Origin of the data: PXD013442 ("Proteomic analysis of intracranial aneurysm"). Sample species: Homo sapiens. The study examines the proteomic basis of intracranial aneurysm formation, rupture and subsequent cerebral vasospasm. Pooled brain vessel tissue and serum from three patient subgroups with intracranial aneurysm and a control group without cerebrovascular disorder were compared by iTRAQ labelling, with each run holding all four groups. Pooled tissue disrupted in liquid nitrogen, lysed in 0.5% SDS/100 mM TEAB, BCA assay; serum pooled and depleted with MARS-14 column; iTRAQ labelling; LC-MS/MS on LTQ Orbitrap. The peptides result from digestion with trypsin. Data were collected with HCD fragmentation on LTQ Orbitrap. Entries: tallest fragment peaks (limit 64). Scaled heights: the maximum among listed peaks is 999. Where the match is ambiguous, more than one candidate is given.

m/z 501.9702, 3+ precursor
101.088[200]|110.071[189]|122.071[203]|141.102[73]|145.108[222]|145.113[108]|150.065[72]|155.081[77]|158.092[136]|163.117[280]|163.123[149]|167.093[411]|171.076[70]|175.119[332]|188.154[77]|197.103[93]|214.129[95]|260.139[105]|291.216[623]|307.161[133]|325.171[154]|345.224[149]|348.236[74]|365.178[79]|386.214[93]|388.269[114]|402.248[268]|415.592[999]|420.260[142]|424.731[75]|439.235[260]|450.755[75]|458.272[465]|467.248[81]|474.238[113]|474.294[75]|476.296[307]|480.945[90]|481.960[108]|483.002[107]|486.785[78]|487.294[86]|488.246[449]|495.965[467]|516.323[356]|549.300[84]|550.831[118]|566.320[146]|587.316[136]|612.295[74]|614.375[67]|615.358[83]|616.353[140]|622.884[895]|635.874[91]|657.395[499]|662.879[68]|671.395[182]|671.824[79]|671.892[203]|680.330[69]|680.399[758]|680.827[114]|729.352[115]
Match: (+144.10)-N(+0.98)GRPLK(+144.10)EEK(+144.10) (95%)
Elemental formula: C57[13C]9H114N17[15N]3O19 | Theoretical neutral mass: 1502.8782 Da | Explained intensity: 31% | Cleavages seen: 5 of 8 | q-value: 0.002 | Observed mass: 1502.889 Da
Assignments: {"291.216": "y1", "420.260": "y2", "549.300": "y3", "516.323": "y6(2+)", "622.884": "y8(2+)", "415.592": "y8(3+)", "260.139": "b1", "402.248": "y2-H2O", "614.375": "y8-NH3(2+)", "495.965": "parent-H2O(3+)"}